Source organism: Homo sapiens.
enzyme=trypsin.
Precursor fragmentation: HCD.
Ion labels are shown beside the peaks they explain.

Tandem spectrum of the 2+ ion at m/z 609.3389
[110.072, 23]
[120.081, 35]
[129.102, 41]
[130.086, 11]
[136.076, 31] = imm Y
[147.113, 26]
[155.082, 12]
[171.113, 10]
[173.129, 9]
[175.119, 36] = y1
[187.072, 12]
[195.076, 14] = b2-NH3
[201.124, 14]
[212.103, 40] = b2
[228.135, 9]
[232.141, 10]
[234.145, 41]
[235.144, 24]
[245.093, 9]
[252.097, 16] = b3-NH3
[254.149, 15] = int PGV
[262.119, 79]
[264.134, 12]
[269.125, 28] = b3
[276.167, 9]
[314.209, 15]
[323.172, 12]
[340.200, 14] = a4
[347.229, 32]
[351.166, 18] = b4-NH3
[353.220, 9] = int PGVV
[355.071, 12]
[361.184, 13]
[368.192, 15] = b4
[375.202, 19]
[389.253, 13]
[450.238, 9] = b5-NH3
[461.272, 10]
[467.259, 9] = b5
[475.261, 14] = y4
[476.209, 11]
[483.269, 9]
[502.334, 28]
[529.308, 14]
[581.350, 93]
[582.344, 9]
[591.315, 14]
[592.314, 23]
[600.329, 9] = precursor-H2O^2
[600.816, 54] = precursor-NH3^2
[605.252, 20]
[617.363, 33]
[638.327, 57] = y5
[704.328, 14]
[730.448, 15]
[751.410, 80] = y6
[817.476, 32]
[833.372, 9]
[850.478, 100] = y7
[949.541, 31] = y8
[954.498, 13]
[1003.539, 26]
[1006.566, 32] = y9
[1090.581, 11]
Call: NPGVVIYVNSR
How sure: confident, 99%
Modifications: none
Mass error: +5.6 ppm
Matched intensity: 42%
Source protein: Large ribosomal subunit protein mL43 (MRPL43, Q8N983)
Position in protein: 58-68
Organism: Homo sapiens
Precursor neutral mass: 1216.663 Da